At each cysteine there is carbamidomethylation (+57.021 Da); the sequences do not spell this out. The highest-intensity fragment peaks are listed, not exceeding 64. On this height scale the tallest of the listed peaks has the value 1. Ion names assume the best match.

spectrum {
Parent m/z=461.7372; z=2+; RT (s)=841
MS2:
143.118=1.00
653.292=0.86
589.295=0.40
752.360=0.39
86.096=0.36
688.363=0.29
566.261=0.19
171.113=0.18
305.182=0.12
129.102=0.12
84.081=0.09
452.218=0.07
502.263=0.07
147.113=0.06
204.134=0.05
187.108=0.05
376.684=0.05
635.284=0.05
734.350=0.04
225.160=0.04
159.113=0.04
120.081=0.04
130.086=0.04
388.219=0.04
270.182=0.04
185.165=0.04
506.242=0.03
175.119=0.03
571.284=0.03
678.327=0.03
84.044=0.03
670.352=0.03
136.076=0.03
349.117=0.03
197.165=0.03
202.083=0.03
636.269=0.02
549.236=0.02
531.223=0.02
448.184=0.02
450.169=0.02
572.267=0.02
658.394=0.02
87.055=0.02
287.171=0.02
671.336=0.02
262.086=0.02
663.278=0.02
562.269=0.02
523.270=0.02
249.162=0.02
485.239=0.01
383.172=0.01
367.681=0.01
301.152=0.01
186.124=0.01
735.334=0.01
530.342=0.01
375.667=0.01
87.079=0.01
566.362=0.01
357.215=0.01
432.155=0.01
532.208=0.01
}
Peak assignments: {"y1": 147.113, "y2": 204.134, "y3": 305.182, "y4": 452.218, "y5": 566.261, "y6": 653.292, "y7": 752.360, "y7^2": 376.684, "b2": 171.113, "b3": 270.182, "b4": 357.215, "y1-H2O": 129.102, "y1-NH3": 130.086, "y2-H2O": 186.124, "y2-NH3": 187.108, "y3-H2O": 287.171, "y4-CH4SO": 388.219, "y5-CH4SO": 502.263, "y5-NH3": 549.236, "y6-CH4SO": 589.295, "y6-H2O": 635.284, "y6-NH3": 636.269, "y7-CH4SO": 688.363, "y7-H2O": 734.350, "y7-NH3": 735.334, "y7-H2O^2": 367.681, "a2": 143.118, "SN internal": 202.083, "NM[Oxidation] internal": 262.086, "VSN internal": 301.152, "SNM[Oxidation] internal": 349.117, "VSNM[Oxidation] internal": 448.184, "SNM[Oxidation]T internal": 450.169, "imm K-NH3": 84.081, "imm L/I": 86.096, "imm N": 87.055}
Best hit: GLVSNM[Oxidation]TGK
Est. probability: 0.99
Explained intensity: 88%
Bonds covered: 7 of 8
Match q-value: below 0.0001
From protein: DUF1995 domain-containing protein (KIW84_057013, A0A9D4X4Q5)
Taxon: Pisum sativum
Order taken from the database: G1-L2

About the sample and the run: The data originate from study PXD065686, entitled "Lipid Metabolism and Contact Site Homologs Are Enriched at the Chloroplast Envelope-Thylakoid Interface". Derived from Lathyrus oleraceus. The sample: material: chloroplast membrane fraction; extract: sucrose gradient membrane fraction, in-gel tryptic digest. Enzyme: trypsin. The mass spectrometer used for acquisition was Orbitrap Eclipse.